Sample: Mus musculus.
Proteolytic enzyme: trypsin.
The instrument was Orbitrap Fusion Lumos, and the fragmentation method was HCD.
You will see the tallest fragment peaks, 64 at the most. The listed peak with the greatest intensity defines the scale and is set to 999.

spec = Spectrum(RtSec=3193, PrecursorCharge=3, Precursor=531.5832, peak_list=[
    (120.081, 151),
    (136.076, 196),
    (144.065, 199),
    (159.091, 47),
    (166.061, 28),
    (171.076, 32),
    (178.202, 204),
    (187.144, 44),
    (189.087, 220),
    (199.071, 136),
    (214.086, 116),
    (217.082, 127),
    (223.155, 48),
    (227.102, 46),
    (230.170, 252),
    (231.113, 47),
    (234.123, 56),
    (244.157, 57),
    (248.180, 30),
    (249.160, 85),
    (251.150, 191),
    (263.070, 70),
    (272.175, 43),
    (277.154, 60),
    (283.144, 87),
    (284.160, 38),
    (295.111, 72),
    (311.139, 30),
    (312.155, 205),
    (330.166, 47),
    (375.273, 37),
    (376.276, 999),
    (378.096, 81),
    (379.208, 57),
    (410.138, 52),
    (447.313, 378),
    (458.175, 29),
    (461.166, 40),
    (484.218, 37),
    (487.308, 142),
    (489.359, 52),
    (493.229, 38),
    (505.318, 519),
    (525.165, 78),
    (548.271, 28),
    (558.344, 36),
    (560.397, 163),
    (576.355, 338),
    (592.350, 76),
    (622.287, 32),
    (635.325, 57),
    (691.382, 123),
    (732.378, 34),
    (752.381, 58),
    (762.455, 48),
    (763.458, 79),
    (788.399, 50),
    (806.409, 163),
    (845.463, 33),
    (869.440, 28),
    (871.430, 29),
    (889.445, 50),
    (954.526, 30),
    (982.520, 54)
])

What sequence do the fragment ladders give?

The precursor at m/z 531.5832, charge 3+, has a neutral mass of 1591.728 Da.

Beginning at water plus a proton (19.018), read the y ions from the C-terminus:
y1 376.276: +357.258 = K(+229.16)
y2 505.318: +129.042 = E
y3 576.355: +71.037 = A
y4 691.382: +115.027 = D
y5 806.409: +115.027 = D
End of the y ladder to MH+: 786.33 = an unread stretch

b ladder (N-terminus first), start = proton (1.007):
b2 217.082: +216.075 = tentatively D + T, or E + S, order unknown
b3 330.166: +113.084 = L/I
b4 493.229: +163.063 = Y

The complement of y 806.409 lies 294.10 from b 493.229: tentatively F + M(+15.99), or M + Y, order unknown

That gives [216.075 Da]LY[294.10 Da]DDAEK[+229.1629]; these steps do not settle the rest. Each L may be isoleucine.

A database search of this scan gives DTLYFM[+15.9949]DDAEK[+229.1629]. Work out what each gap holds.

Gap 216.075 -> DT (216.075)
Gap 294.10 -> FM[+15.9949] (294.104)
The peptide's calculated mass is 1591.728 Da.

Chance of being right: 99%
Interpreted peaks: 376.28 [y1], 505.32 [y2], 576.36 [y3], 230.17 [intact tag], 189.09 [a2], 312.16 [b3-H2O], 136.08 [immonium Y], 806.41 [y5], 120.08 [immonium F], 487.31 [y2-H2O], 199.07 [b2-H2O], 217.08 [b2], 691.38 [y4], 283.14 [int. YF-CO], 249.16 [int. LY-CO], 378.10 [int. M[+15.9949]DD], 525.17 [int. FM[+15.9949]DD], 295.11 [int. FM[+15.9949]], 263.07 [int. M[+15.9949]D], 277.15 [int. LY], 244.16 [y2-H2O++], 410.14 [int. FM[+15.9949]D], 788.40 [y5-H2O], 889.45 [y6-CH4SO], 330.17 [b3], 493.23 [b4], 558.34 [y3-H2O], 622.29 [b5-H2O], 311.14 [int. YF], 458.18 [int. YFM[+15.9949]]